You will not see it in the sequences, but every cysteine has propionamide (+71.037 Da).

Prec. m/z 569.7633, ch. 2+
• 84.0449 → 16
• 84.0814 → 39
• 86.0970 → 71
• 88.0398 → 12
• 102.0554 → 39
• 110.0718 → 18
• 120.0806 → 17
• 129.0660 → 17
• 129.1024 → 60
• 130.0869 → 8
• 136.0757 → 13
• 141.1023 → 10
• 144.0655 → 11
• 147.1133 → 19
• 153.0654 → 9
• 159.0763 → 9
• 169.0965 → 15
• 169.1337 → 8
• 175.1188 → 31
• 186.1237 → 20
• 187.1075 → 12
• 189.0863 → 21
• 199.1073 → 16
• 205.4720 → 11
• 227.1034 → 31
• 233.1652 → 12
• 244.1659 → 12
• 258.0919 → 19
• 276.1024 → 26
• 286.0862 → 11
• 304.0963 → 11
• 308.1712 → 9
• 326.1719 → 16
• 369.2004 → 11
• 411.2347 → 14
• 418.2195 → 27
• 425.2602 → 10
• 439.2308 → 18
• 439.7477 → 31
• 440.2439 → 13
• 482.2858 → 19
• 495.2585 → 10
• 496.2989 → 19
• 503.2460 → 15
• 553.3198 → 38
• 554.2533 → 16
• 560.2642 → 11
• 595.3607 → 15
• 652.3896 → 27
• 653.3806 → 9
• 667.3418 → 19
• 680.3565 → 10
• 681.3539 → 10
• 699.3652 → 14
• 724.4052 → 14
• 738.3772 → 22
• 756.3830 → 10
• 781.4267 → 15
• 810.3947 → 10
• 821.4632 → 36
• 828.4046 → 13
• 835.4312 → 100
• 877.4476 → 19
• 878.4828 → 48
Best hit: ECPAIDYTR [0.99]
Molecular formula: C48H75N13O17S
Theoretical neutral mass: 1137.5125 Da
Matched intensity: 34%
From protein: MOB-like protein phocein (MOB4, Q9Y3A3)
Protein's organism: Homo sapiens
Observed mass: 1137.512 Da
Residues whose order the peaks leave open: E1-C2, Y7-T8
Fragment matches:
• 84.0449 → 16 "imm(E-H2O)"
• 84.0814 → 39 "none"
• 86.0970 → 71 "imm(L/I)"
• 88.0398 → 12 "imm(D)"
• 102.0554 → 39 "a1"
• 110.0718 → 18 "none"
• 120.0806 → 17 "none"
• 129.0660 → 17 "none"
• 129.1024 → 60 "none"
• 130.0869 → 8 "none"
• 136.0757 → 13 "imm(Y)"
• 141.1023 → 10 "none"
• 144.0655 → 11 "none"
• 147.1133 → 19 "none"
• 153.0654 → 9 "none"
• 159.0763 → 9 "none"
• 169.0965 → 15 "none"
• 169.1337 → 8 "none"
• 175.1188 → 31 "y1"
• 186.1237 → 20 "none"
• 187.1075 → 12 "none"
• 189.0863 → 21 "none"
• 199.1073 → 16 "none"
• 205.4720 → 11 "none"
• 227.1034 → 31 "none"
• 233.1652 → 12 "none"
• 244.1659 → 12 "none"
• 258.0919 → 19 "none"
• 276.1024 → 26 "a2"
• 286.0862 → 11 "b2-H2O"
• 304.0963 → 11 "b2"
• 308.1712 → 9 "none"
• 326.1719 → 16 "none"
• 369.2004 → 11 "none"
• 411.2347 → 14 "none"
• 418.2195 → 27 "y7++"
• 425.2602 → 10 "none"
• 439.2308 → 18 "y3"
• 439.7477 → 31 "none"
• 440.2439 → 13 "none"
• 482.2858 → 19 "none"
• 495.2585 → 10 "none"
• 496.2989 → 19 "none"
• 503.2460 → 15 "none"
• 553.3198 → 38 "none"
• 554.2533 → 16 "y4"
• 560.2642 → 11 "none"
• 595.3607 → 15 "none"
• 652.3896 → 27 "none"
• 653.3806 → 9 "none"
• 667.3418 → 19 "y5"
• 680.3565 → 10 "none"
• 681.3539 → 10 "none"
• 699.3652 → 14 "none"
• 724.4052 → 14 "none"
• 738.3772 → 22 "y6"
• 756.3830 → 10 "none"
• 781.4267 → 15 "none"
• 810.3947 → 10 "none"
• 821.4632 → 36 "none"
• 828.4046 → 13 "none"
• 835.4312 → 100 "y7"
• 877.4476 → 19 "none"
• 878.4828 → 48 "none"

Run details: Organism: Homo sapiens. Recorded for this sample: material: anti-Flag immunoprecipitate from whole-cell lysate; extract: Flag affinity pull-down, SDS-PAGE gel bands. Enzyme used for proteolysis: trypsin. Instrument: Q Exactive HF; fragmentation: HCD.